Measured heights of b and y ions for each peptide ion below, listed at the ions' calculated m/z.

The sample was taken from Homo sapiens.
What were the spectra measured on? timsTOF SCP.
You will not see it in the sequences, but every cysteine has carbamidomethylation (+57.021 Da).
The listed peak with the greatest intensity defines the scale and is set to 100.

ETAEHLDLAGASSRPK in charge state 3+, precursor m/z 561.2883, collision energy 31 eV
231.098(17) "b2+"
244.166(12) "y2+"
287.669(13) "y5++"
302.135(10) "b3+"
323.188(16) "y6++"
351.698(38) "y7++"
387.217(15) "y8++"
398.677(18) "b7++"
400.267(13) "y3+"
443.759(21) "y9++"
455.219(15) "b8++"
487.299(23) "y4+"
490.738(11) "b9++"
501.272(12) "y10++"
519.249(10) "b10++"
557.814(12) "y11++"
568.236(12) "b5+"
574.331(79) "y5+"
626.344(11) "y12++"
645.368(34) "y6+"
681.320(14) "b6+"
690.865(12) "y13++"
702.389(100) "y7+"
719.850(15) "b14++"
726.384(5) "y14++"
768.376(8) "b15++"
773.426(41) "y8+"
776.908(15) "y15++"
796.347(31) "b7+"
886.510(5) "y9+"
909.431(18) "b8+"
980.468(10) "b9+"
1001.537(9) "y10+"
1037.490(10) "b10+"
1108.527(6) "b11+"
1114.621(8) "y11+"

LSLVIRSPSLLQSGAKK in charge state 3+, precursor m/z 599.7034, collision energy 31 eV
275.208(18) "y2+"
314.207(39) "b3+"
366.224(31) "y7++"
403.266(26) "y4+"
413.276(15) "b4+"
433.777(24) "b8++"
477.293(11) "b9++"
490.298(38) "y5+"
514.809(24) "y10++"
533.835(21) "b10++"
590.377(44) "b11++"
618.357(64) "y6+"
636.375(33) "y12++"
654.406(15) "b12++"
682.461(45) "b6+"
692.917(67) "y13++"
726.433(29) "b14++"
731.441(27) "y7+"
742.451(100) "y14++"
769.493(5) "b7+"
798.993(59) "y15++"
825.999(21) "b16++"
842.509(65) "y16++"
844.525(16) "y8+"
866.546(18) "b8+"
931.557(15) "y9+"
953.578(29) "b9+"
1028.610(20) "y10+"
1066.662(11) "b10+"
1115.642(18) "y11+"
1179.746(21) "b11+"

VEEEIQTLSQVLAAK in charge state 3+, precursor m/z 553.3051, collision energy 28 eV
289.187(52) "y3+"
358.161(100) "b3+"
402.271(29) "y4+"
487.203(38) "b4+"
600.288(60) "b5+"
629.398(62) "y6+"
716.430(75) "y7+"
728.346(75) "b6+"
829.394(54) "b7+"
829.514(68) "y8+"
930.562(36) "y9+"

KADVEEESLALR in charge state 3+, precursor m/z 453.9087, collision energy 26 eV
288.203(32) "y2+"
315.166(22) "b3+"
359.240(100) "y3+"
414.235(31) "b4+"
472.324(59) "y4+"
543.277(33) "b5+"
559.356(58) "y5+"
672.320(22) "b6+"
688.399(35) "y6+"
801.362(21) "b7+"
817.441(17) "y7+"
888.395(14) "b8+"

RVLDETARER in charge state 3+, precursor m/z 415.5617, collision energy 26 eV
256.177(19) "b2+"
266.154(32) "y4++"
304.162(21) "y2+"
316.677(72) "y5++"
357.693(27) "b6++"
369.261(22) "b3+"
381.199(70) "y6++"
438.712(33) "y7++"
460.263(29) "y3+"
471.262(52) "b8++"
484.288(72) "b4+"
495.254(100) "y8++"
531.300(13) "y4+"
535.783(19) "b9++"
544.788(51) "y9++"
613.330(20) "b5+"
632.347(26) "y5+"
714.378(25) "b6+"
761.390(2) "y6+"
785.415(13) "b7+"
876.417(13) "y7+"

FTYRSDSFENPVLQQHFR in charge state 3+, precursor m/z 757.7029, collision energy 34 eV
322.187(33) "y2+"
429.193(74) "b7++"
459.246(43) "y3+"
502.727(82) "b8++"
512.788(58) "y8++"
567.249(57) "b9++"
569.809(56) "y9++"
587.305(59) "y4+"
624.270(100) "b10++"
672.796(47) "b11++"
715.363(44) "y5+"
722.331(87) "b12++"
778.873(50) "b13++"
828.448(58) "y6+"
927.516(59) "y7+"
1004.447(39) "b8+"
1024.569(39) "y8+"
1133.490(21) "b9+"
1138.612(30) "y9+"
1247.533(26) "b10+"

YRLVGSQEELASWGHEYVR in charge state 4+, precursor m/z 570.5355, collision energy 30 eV
437.251(58) "y3+"
473.730(95) "y7++"
532.324(36) "b4+"
566.293(39) "y4+"
589.346(63) "b5+"
609.307(100) "y10++"
676.378(53) "b6+"
738.349(83) "y12++"
760.374(54) "y6+"
760.381(39) "b13++"
946.453(55) "y7+"

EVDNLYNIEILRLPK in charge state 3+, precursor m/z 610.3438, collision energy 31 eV
344.145(43) "b3+"
357.250(38) "y3+"
458.188(18) "b4+"
491.326(49) "y8++"
513.351(25) "y4+"
548.348(38) "y9++"
571.272(26) "b5+"
626.435(39) "y5+"
629.880(64) "y10++"
686.422(100) "y11++"
734.336(9) "b6+"
739.519(43) "y6+"
743.443(4) "y12++"
793.433(13) "b13++"
800.956(49) "y13++"
850.491(26) "y14++"
868.561(8) "y7+"
961.463(12) "b8+"
981.646(24) "y8+"
1095.688(16) "y9+"
1258.752(21) "y10+"